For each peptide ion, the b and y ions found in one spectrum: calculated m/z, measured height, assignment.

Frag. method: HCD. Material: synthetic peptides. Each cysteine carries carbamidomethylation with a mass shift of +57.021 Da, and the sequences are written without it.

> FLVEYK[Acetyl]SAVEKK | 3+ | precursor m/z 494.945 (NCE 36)
(147.113,44) <y1>
(261.160,56) <b2>
(275.208,49) <y2>
(360.228,6) <b3>
(404.250,30) <y3>
(416.250,10) <y7(2+)>
(489.271,8) <b4>
(497.782,25) <y8(2+)>
(503.319,29) <y4>
(562.303,17) <y9(2+)>
(574.356,32) <y5>
(611.838,17) <y10(2+)>
(661.388,100) <y6>
(831.493,41) <y7>
(994.557,50) <y8>
(1123.599,25) <y9>

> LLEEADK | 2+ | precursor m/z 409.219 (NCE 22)
(147.113,2) <y1>
(227.175,30) <b2>
(262.140,3) <y2>
(333.177,4) <y3>
(352.677,3) <y6(2+)>
(356.218,2) <b3>
(462.219,8) <y4>
(591.262,100) <y5>
(704.346,47) <y6>

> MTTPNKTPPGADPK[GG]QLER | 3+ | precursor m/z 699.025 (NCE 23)
(175.119,4) <y1>
(233.095,11) <b2>
(334.143,4) <b3>
(442.751,100) <y6(2+)>
(500.265,19) <y7(2+)>
(545.304,6) <y4>
(606.290,9) <b12(2+)>
(661.347,42) <y11(2+)>
(711.870,4) <y12(2+)>
(774.381,18) <b7>
(881.466,70) <y15(2+)>
(884.495,26) <y6>
(931.990,25) <y16(2+)>
(968.487,6) <b9>
(982.513,14) <y17(2+)>
(1096.546,8) <b11>
(1127.580,6) <y9>
(1211.573,34) <b12>
(1224.633,7) <y10>
(1321.686,6) <y11>

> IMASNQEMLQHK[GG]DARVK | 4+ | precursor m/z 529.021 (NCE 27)
(147.113,14) <y1>
(237.163,5) <y4(2+)>
(245.132,31) <b2>
(316.169,6) <b3>
(403.567,4) <y9(3+)>
(447.247,5) <y10(3+)>
(473.319,9) <y4>
(484.275,17) <y7(2+)>
(490.261,5) <y11(3+)>
(532.947,5) <y12(3+)>
(548.305,10) <y8(2+)>
(570.962,26) <y13(3+)>
(599.972,26) <y14(3+)>
(604.847,40) <y9(2+)>
(623.651,61) <y15(3+)>
(645.302,8) <b6>
(667.332,49) <y16(3+)>
(670.367,100) <y10(2+)>
(734.888,83) <y11(2+)>
(774.345,6) <b7>
(798.917,35) <y12(2+)>
(855.939,28) <y13(2+)>
(899.455,45) <y14(2+)>
(934.973,21) <y15(2+)>

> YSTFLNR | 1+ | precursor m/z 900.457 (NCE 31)
(175.119,100) <y1>
(289.162,25) <y2>
(352.150,23) <b3>
(499.219,19) <b4>
(549.314,15) <y4>
(612.303,16) <b5>

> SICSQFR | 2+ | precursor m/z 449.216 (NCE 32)
(175.119,7) <y1>
(201.123,9) <b2>
(322.187,5) <y2>
(349.158,5) <y5(2+)>
(361.154,1) <b3>
(450.246,6) <y3>
(537.278,27) <y4>
(697.309,100) <y5>

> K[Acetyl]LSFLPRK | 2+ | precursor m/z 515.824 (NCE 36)
(147.113,1) <y1>
(284.197,16) <b2>
(303.214,2) <y2>
(371.229,10) <b3>
(374.229,2) <y6(2+)>
(400.267,19) <y3>
(430.771,1) <y7(2+)>
(513.351,10) <y4>
(660.419,15) <y5>
(747.451,100) <y6>
(860.535,22) <y7>

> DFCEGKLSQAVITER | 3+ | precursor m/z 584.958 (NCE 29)
(175.119,13) <y1>
(259.650,5) <y4(2+)>
(263.103,21) <b2>
(304.162,5) <y2>
(309.184,2) <y5(2+)>
(405.209,40) <y3>
(423.133,14) <b3>
(425.692,1) <b7(2+)>
(469.208,2) <b8(2+)>
(518.293,87) <y4>
(533.237,4) <b9(2+)>
(552.176,3) <b4>
(568.756,8) <b10(2+)>
(572.838,5) <y10(2+)>
(601.349,33) <y11(2+)>
(609.197,2) <b5>
(617.362,51) <y5>
(665.870,29) <y12(2+)>
(688.399,48) <y6>
(745.885,100) <y13(2+)>
(816.457,12) <y7>
(850.376,6) <b7>
(903.489,25) <y8>
(937.408,5) <b8>
(1016.573,17) <y9>
(1065.467,4) <b9>
(1136.504,9) <b10>
(1201.690,2) <y11>
(1235.573,2) <b11>

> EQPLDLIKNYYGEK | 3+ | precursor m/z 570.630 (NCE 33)
(147.113,11) <y1>
(258.108,12) <b2>
(276.155,3) <y2>
(333.177,14) <y3>
(451.224,7) <y7(2+)>
(496.240,11) <y4>
(507.766,6) <y8(2+)>
(564.308,9) <y9(2+)>
(621.822,30) <y10(2+)>
(659.304,9) <y5>
(678.364,23) <y11(2+)>
(726.890,100) <y12(2+)>
(773.346,23) <y6>
(901.441,27) <y7>
(1014.525,13) <y8>
(1127.609,6) <y9>
(1242.636,12) <y10>
(1355.721,3) <y11>

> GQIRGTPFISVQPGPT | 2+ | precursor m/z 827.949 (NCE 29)
(120.066,2) <y1>
(217.118,43) <y2>
(274.140,14) <y3>
(371.193,100) <y4>
(499.251,4) <y5>
(642.857,2) <b12(2+)>
(857.463,3) <b8>
(970.547,9) <b9>
(1042.557,3) <y10>
(1057.579,3) <b10>
(1156.647,13) <b11>
(1284.706,87) <b12>
(1438.780,8) <b14>

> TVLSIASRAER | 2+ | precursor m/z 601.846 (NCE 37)
(175.119,62) <y1>
(201.123,100) <b2>
(304.162,3) <y2>
(314.207,13) <b3>
(345.188,3) <y6(2+)>
(375.199,10) <y3>
(401.239,10) <b4>
(401.730,7) <y7(2+)>
(445.246,11) <y8(2+)>
(501.788,37) <y9(2+)>
(531.300,4) <y4>
(551.322,16) <y10(2+)>
(618.332,7) <y5>
(689.369,15) <y6>
(802.453,7) <y7>
(828.494,9) <b8>
(889.485,23) <y8>
(1002.569,18) <y9>
(1028.573,20) <b10>

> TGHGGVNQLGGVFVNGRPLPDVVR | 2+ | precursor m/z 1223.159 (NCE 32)
(175.119,34) <y1>
(274.187,3) <y2>
(296.135,5) <b3>
(353.157,3) <b4>
(373.256,100) <y3>
(410.178,6) <b5>
(509.247,11) <b6>
(585.336,11) <y5>
(623.290,5) <b7>
(751.348,11) <b8>
(795.472,31) <y7>
(864.432,15) <b9>
(912.018,4) <y17(2+)>
(921.454,5) <b10>
(930.995,3) <b19(2+)>
(969.039,4) <y18(2+)>
(978.475,5) <b11>
(1008.595,4) <y9>
(1037.035,8) <b21(2+)>
(1047.084,6) <y20(2+)>
(1075.595,14) <y21(2+)>
(1077.544,10) <b12>
(1086.569,3) <b22(2+)>
(1122.638,3) <y10>
(1136.103,10) <b23(2+)>
(1144.125,13) <y22(2+)>
(1172.635,4) <y23(2+)>
(1323.680,8) <b14>
(1650.846,10) <b17>
(1860.983,3) <b19>